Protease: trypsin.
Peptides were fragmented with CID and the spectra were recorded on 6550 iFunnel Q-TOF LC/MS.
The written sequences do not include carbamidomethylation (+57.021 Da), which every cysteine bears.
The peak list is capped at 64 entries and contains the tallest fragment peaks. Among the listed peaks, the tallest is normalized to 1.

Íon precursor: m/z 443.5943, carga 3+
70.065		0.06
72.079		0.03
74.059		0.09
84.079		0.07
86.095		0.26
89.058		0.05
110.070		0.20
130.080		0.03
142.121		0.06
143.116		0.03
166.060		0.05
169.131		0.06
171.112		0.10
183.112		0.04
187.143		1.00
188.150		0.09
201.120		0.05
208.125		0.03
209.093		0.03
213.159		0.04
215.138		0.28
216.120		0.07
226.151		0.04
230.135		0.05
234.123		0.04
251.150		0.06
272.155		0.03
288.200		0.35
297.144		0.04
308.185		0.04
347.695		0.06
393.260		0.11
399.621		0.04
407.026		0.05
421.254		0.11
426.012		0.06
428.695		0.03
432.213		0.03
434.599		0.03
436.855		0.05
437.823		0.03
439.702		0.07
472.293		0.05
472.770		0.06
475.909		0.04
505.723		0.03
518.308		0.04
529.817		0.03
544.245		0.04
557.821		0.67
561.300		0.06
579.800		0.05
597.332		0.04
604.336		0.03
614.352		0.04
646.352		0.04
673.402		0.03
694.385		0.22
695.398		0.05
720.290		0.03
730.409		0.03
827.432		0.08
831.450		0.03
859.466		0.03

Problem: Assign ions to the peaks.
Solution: 288.200 y2; 597.332 y5; 694.385 y6; 347.695 y6++; 831.450 y7; 472.770 y8++; 557.821 y10++; 614.352 y11++; 215.138 b2; 272.155 b3; 74.059 a1; 187.143 a2; 143.116 int IG-CO; 171.112 int IG; 251.150 int IH; 421.254 int GIIH; 70.065 imm(P); 86.095 imm(L/I); 110.070 imm(H)

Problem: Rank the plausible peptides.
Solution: TIGIIHPPPDIR
Confidence: confident

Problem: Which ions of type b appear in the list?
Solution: b2 and b3.

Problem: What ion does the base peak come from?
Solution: At m/z 187.143 the ion is a2, which denotes the first 2 residues (TI), charge 1+, minus CO.

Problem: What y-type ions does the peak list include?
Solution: y2, y5, y6, y7, y8, y10 and y11.

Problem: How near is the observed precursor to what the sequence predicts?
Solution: Calc. m/z 443.5943, error -0.1 ppm.